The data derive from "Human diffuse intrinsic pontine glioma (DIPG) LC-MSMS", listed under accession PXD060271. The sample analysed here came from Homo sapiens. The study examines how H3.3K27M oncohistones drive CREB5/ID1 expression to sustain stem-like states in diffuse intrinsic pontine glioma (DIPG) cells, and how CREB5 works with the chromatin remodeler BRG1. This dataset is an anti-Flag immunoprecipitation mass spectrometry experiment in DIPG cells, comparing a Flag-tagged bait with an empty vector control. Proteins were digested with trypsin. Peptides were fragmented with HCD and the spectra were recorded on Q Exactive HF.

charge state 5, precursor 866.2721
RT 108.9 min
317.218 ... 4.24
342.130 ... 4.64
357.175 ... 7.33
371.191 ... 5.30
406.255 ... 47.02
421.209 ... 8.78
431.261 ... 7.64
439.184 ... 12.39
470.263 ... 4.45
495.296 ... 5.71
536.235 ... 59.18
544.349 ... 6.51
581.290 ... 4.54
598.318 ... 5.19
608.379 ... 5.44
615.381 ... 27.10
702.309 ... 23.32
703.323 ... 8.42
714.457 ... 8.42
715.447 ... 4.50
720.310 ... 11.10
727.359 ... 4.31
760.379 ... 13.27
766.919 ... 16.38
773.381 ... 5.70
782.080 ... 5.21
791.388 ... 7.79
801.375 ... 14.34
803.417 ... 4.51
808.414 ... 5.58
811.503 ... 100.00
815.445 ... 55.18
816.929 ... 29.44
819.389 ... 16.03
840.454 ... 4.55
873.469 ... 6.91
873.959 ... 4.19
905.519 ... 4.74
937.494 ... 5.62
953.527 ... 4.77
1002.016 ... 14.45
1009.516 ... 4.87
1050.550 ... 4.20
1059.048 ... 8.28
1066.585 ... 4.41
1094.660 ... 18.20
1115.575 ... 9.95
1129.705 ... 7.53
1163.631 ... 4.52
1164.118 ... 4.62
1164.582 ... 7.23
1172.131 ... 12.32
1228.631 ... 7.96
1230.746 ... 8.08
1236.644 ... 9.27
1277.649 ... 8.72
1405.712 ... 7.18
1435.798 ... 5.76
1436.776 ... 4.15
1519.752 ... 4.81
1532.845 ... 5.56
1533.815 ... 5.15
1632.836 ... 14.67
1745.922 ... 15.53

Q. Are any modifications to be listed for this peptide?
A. No modification to report.

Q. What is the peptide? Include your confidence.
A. {"VNLSQDLEHQLQNIIQELNLEILPPPEDPSVPVALNIGK": "very high"}

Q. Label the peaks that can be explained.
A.
317.218 → y_3
342.130 → int(PED)
357.175 → int(QDL)
371.191 → int(IQE)
406.255 → y_8(2+)
421.209 → int(PPPE)
431.261 → y_4
439.184 → int(PPED)
470.263 → int(ELNL)
495.296 → int(PVALN)
536.235 → int(PPPED)
544.349 → y_5
608.379 → int(PVALNI)
615.381 → y_6
714.457 → y_7
760.379 → b_13(2+)
766.919 → y_15(2+)
808.414 → b_14-17(2+)
811.503 → y_8
815.445 → y_16(2+)
816.929 → b_14(2+)
873.469 → b_15(2+)
937.494 → b_16(2+)
1002.016 → b_17(2+)
1094.660 → y_11
1115.575 → b_19(2+)
1164.582 → b_10
1172.131 → b_20(2+)
1236.644 → b_21(2+)
1277.649 → b_11
1405.712 → b_12
1435.798 → y_14
1519.752 → b_13
1532.845 → y_15
1632.836 → b_14
1745.922 → b_15

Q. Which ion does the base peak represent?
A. The peak at m/z 811.503 is the ion y_8, which here means the last 8 residues (PVALNIGK), charge 1+.

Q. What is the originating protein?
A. ATP-dependent RNA helicase A (DHX9, Q08211), residues 276 to 314.

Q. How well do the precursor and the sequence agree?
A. The expected m/z is 866.2695, making the error +3.0 ppm.